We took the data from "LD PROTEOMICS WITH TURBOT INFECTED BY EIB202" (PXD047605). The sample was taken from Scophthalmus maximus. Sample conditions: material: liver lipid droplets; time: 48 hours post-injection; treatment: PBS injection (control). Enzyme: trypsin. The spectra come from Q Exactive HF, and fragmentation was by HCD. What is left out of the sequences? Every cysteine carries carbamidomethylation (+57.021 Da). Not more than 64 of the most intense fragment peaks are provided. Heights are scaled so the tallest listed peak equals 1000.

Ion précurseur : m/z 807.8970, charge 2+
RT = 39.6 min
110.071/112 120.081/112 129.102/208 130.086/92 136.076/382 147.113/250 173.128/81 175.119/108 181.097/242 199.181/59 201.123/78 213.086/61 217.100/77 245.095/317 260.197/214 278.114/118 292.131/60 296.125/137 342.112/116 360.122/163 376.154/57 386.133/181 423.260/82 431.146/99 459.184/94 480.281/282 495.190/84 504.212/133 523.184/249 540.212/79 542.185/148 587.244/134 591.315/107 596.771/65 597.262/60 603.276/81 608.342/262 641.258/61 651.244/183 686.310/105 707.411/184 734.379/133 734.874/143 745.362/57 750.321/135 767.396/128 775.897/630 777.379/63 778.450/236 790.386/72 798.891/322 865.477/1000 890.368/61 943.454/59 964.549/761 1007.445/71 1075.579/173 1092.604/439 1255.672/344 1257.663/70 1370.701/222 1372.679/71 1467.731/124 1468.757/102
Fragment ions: 147.113 = y1 +K | 260.197 = y2 +L | 423.260 = y3 +Y | 480.281 = y4 +G | 608.342 = y5 +Q | 707.411 = y6 +V | 778.450 = y7 +A | 865.477 = y8 +S | 964.549 = y9 +V | 1092.604 = y10 +Q | 1255.672 = y11 +Y | 1370.701 = y12 +D | 734.379 = y13++ +P | 245.095 = b2 +M(+15.99)P | 360.122 = b3 +D | 523.184 = b4 +Y | 651.244 = b5 +Q | 750.321 = b6 +V | 1007.445 = b9 +SAV | 129.102 = y1-H2O | 130.086 = y1-NH3 | 591.315 = y5-NH3 | 1075.579 = y10-NH3 | 181.097 = b2-CH4SO | 296.125 = b3-CH4SO | 342.112 = b3-H2O | 459.184 = b4-CH4SO | 587.244 = b5-CH4SO | 686.310 = b6-CH4SO | 890.368 = b8-H2O | 943.454 = b9-CH4SO | 217.100 = a2 | 495.190 = a4 | 775.897 = precursor-CH4SO++ | 798.891 = precursor-H2O++ | 213.086 = int(PD) | 292.131 = int(YQ) | 504.212 = int(PDYQ) | 603.276 = int(PDYQV) | 136.076 = imm(Y) | 734.874 = y13++ 13C
Shortlist:
1. M(+15.99)PDYQVSAVQGYLK (prob. 99%)
Modifications: oxidation on M1; Precursor error: +2.2 ppm; Bond coverage: 13 of 13; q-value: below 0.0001; Taxon: Scophthalmus maximus; Measured neutral mass: 1613.779 Da